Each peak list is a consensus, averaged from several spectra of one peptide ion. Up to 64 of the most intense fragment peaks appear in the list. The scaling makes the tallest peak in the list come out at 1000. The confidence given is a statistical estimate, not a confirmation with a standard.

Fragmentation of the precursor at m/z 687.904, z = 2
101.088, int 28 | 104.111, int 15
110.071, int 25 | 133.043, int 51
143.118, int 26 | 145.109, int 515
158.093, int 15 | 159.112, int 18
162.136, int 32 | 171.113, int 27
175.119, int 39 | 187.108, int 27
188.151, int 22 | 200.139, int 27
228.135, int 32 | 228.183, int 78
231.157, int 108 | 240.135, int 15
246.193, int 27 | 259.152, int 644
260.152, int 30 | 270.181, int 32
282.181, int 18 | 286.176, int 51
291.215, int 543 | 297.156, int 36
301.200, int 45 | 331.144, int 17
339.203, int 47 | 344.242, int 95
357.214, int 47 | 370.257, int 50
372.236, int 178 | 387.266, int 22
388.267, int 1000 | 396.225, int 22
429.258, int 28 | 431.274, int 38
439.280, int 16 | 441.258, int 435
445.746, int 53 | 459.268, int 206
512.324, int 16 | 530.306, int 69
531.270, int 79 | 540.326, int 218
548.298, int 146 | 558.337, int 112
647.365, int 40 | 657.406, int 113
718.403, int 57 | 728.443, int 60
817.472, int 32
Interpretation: [+144.1021]-NISVVAVC[+57.0215]PK[+144.1021]
Estimated confidence: 99%
PTMs: an iTRAQ 4-plex tag on the N-terminus, carbamidomethylation on C8 and an iTRAQ 4-plex tag on K10
Molecular formula: C55[13C]6H107N15[15N]2O16S
Bonds covered: 9 of 9
Taxon: Arabidopsis thaliana
Peak identities: 133.043 -> imm(C(cam)) | 143.118 -> int VA-CO | 145.109 -> cleaved tag | 159.112 -> int SV-CO | 171.113 -> int VA | 187.108 -> int SV | 231.157 -> a1 | 259.152 -> b1 | 260.152 -> b1 M+1 | 270.181 -> int VVA | 286.176 -> int SVV | 291.215 -> y1 | 331.144 -> int AVC[+57.0215] | 344.242 -> a2 | 357.214 -> int SVVA | 370.257 -> y2-H2O | 372.236 -> b2 | 388.267 -> y2 | 431.274 -> a3 | 441.258 -> b3-H2O | 459.268 -> b3 | 531.270 -> y3-NH3 | 540.326 -> b4-H2O | 548.298 -> y3 | 558.337 -> b4 | 647.365 -> y4 | 657.406 -> b5 | 718.403 -> y5 | 728.443 -> b6 | 817.472 -> y6

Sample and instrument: The sample was taken from Arabidopsis thaliana. Precursor fragmentation: HCD.